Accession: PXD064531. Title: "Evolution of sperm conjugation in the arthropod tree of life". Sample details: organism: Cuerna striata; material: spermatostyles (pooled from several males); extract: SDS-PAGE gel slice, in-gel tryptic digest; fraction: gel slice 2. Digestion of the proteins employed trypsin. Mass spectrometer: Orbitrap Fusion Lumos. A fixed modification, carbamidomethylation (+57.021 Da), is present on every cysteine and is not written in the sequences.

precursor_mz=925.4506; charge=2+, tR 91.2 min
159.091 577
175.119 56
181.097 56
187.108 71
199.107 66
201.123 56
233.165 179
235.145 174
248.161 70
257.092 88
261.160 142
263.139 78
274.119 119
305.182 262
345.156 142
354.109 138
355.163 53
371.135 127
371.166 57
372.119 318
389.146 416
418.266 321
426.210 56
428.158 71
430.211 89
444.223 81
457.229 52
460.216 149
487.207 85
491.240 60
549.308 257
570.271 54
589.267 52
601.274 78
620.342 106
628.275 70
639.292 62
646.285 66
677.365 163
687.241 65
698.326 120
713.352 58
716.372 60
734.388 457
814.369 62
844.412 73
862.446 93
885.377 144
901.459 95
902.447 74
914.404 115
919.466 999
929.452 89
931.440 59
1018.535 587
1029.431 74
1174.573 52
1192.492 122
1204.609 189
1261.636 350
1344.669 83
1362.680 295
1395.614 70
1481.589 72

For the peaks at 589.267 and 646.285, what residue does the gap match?
The interval measures 57.018 and matches glycine (G), residue mass 57.021.

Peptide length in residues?
Peptide length = 18 residues.

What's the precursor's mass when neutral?
Computed: 1848.887 Da. Method: (m/z − 1.00728) × 2.

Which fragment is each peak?
y2	248.161
y3	305.182
y4	418.266
y5	549.308
y6	620.342
y7	677.365
y8	734.388
y9	862.446
y10	919.466
y11	1018.535
y12	1204.609
y13	1261.636
y14	1362.680
b2	274.119
b3	389.146
b5	589.267
b6	646.285
b8	931.440
y8-H2O	716.372
y10-H2O	901.459
y10-NH3	902.447
y14-H2O	1344.669
b3-H2O	371.135
b6-H2O	628.275
int VT	201.123
int TGW	345.156
int VTGW	444.223
imm W	159.091

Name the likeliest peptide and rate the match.
WSDVTGWVGQGGAMLGTK
Certainty: very high, 99%